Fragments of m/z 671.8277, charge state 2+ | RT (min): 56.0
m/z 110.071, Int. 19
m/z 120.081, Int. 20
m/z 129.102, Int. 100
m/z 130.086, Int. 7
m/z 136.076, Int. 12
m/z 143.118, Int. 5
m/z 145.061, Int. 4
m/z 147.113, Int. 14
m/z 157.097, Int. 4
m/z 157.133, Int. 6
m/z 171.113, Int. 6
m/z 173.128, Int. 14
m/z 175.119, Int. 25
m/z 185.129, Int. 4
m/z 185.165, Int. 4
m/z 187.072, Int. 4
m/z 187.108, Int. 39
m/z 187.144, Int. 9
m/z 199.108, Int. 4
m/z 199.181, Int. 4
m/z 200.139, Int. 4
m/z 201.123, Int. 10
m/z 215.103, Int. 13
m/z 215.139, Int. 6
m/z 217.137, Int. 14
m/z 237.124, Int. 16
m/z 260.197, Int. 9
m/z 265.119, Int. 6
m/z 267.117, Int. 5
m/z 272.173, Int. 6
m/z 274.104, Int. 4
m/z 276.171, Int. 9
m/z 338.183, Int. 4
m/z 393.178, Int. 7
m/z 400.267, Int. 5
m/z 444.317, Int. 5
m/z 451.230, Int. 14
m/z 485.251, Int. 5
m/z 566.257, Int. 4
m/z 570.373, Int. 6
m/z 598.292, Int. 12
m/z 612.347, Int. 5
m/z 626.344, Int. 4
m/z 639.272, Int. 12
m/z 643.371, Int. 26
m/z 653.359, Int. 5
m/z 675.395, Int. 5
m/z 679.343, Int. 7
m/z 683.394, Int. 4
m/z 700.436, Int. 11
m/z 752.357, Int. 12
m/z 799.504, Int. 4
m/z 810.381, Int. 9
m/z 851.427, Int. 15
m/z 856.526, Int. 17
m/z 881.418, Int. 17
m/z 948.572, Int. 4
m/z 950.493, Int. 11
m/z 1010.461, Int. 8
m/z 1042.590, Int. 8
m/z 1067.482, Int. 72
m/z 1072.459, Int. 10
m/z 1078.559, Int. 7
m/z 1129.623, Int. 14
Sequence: FKGEAMLDFER
Confidence: near certain, 99%
Formula: C60H91N15O18S
Calculated mass: 1341.6387 Da
Mass error: +1.6 ppm
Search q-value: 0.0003
Protein: Class II fructose-1,6-bisphosphate aldolase (fba, A0A857DMQ4)
Taxon: Dehalobacter restrictus
Assigned peaks: 120.08: immonium F, 175.12: y1, 276.17: b2, 451.23: y3, 566.26: y4, 598.29: y10^2, 679.34: y5, 810.38: y6, 881.42: y7, 1010.46: y8, 1067.48: y9

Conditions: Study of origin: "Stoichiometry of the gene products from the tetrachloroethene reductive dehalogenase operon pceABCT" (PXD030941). The sample was prepared from Dehalobacter restrictus. The peptides come from proteins digested with trypsin. Note that the data were acquired on Orbitrap Exploris 480 with HCD fragmentation.